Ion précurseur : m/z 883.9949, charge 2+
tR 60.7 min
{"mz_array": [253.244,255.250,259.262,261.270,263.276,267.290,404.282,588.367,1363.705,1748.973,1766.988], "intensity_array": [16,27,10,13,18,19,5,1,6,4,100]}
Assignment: (+304.21)-VPSGQNAETQK(+304.21)
ID confidence: 60%
Could also be: anything else (40%)
Observed mass: 1765.975 Da
What each peak is: y10 at 1363.705, b1 +(+304.21)-V at 404.282, b3 +PS at 588.367, precursor at 1766.988

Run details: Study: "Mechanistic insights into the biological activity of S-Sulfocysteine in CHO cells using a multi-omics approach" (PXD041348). The sample derives from Cricetulus griseus. Sample conditions: run type: fraction series; strain: CHO-K1 GS; material: cells; extract: tryptic peptides, high pH reversed-phase fraction; fraction: fraction 2. Proteolysis: trypsin. Data were collected on timsTOF Pro.